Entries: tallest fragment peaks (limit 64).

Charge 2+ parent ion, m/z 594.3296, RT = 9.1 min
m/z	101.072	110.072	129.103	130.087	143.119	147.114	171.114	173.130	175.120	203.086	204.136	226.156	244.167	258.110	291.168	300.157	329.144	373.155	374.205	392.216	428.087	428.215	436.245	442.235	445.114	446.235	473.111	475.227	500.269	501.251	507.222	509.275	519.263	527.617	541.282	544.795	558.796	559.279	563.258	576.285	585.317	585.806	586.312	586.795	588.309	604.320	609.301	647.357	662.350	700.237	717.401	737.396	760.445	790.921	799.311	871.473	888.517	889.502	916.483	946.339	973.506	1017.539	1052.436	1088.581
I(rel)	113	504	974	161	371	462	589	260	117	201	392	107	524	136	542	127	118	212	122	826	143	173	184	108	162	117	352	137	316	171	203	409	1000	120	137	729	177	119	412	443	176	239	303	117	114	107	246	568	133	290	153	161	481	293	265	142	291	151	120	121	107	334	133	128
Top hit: VAEQLKPSGMK
Estimated confidence: 99%
PTMs: none; Error: +5.6 ppm; Explained intensity: 45%; Bonds covered: 7 of 10; Source protein: N-acetylmuramoyl-L-alanine amidase (DEACI_0509, A0A8S0Y1S1); Organism: Acididesulfobacillus acetoxydans; Measured neutral mass: 1186.645 Da; Order not fixed by the main ion series: P7-M10
Ions assigned: 519.26 [y5] | 129.10 [y1-H2O] | 544.80 [y10 2+] | 171.11 [b2] | 647.36 [y6] | 760.45 [y7] | 147.11 [y1] | 509.28 [y9 2+] | 143.12 [a2] | 1017.54 [y9] | 500.27 [y9-H2O 2+] | 373.16 [internal PSGM] | 436.25 [y8-NH3 2+] | 585.32 [prec-H2O 2+] | 428.22 [b4] | 501.25 [y5-H2O] | 130.09 [y1-NH3] | 871.47 [y8-NH3] | 1088.58 [y10] | 300.16 [b3] | 101.07 [immonium Q] | 442.24 [internal AEQL]

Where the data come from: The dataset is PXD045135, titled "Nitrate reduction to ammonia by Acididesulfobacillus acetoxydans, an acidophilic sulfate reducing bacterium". Source organism: Acididesulfobacillus acetoxydans. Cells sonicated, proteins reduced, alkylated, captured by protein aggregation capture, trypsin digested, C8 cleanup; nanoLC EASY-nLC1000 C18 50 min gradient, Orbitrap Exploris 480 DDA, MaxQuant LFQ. Recorded for this sample: strain: DSM 29876; material: cells; medium: anoxic basal medium with glycerol and yeast extract; time: mid-exponential phase; treatment: sulfate as electron acceptor (20 mM sulfate). The protein sample was treated with trypsin for digestion. Fragmentation: HCD; instrument: Orbitrap Exploris 480.